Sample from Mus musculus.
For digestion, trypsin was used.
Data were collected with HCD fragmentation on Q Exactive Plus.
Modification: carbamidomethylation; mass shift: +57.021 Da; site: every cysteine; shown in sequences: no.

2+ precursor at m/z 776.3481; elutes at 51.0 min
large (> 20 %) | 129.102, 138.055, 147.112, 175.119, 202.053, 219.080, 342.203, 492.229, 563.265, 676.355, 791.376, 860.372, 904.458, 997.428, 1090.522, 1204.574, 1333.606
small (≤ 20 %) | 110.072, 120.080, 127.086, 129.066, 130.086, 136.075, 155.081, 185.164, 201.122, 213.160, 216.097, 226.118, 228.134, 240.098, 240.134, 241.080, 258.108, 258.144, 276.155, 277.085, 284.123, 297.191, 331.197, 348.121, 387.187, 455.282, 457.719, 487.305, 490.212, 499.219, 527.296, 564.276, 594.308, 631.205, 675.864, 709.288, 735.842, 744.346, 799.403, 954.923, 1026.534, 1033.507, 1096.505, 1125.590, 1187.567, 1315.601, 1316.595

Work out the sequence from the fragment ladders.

Precursor m/z 776.3481 at 2+ works out to 1550.682 Da neutral mass.

y ladder, starting at 19.018 for water plus a proton, read from the C-terminus:
y1 147.112: +128.094 = K
y2 276.155: +129.043 = E
y4 492.229: +216.074 = possibly D + T, or E + S
y5 563.265: +71.036 = A
y6 676.355: +113.090 = L/I
y7 791.376: +115.021 = D
y8 904.458: +113.082 = L/I
y9 1033.507: +129.049 = E
y10 1090.522: +57.015 = G
y11 1204.574: +114.052 = N
y12 1333.606: +129.032 = E
Between the last y ion and the whole peptide (MH+): 218.08 = possibly A + M(+15.99), or M + S

Stepping through the b ions from the N-terminus, beginning from a proton (1.007):
b2 219.080: +218.073 = possibly A + M(+15.99), or M + S
b3 348.121: +129.041 = E

Sequence with mass gaps: [218.073 Da]ENGELDLA[216.074 Da]EK. Leu and Ile weigh the same, so both are written L.

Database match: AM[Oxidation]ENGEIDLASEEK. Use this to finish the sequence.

218.073 = AM[Oxidation] (calculated 218.073)
216.074 = SE (calculated 216.075)
Total: 1550.677 Da calculated, 1550.682 Da from the precursor.

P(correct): 99%
Identified fragments: 492.23 [y4], 1333.61 [y12], 219.08 [b2], 791.38 [y7], 129.10 [y1-H2O], 676.36 [y6], 1090.52 [y10], 904.46 [y8], 563.27 [y5], 342.20 [IDL internal], 1204.57 [y11], 147.11 [y1], 155.08 [b2-CH4SO], 130.09 [y1-NH3], 258.14 [y2-H2O], 744.35 [precursor-CH4SO++], 276.16 [y2], 1316.60 [y12-NH3], 284.12 [b3-CH4SO], 1033.51 [y9], 348.12 [b3], 1315.60 [y12-H2O], 631.21 [b6-NH3], 387.19 [y3-H2O]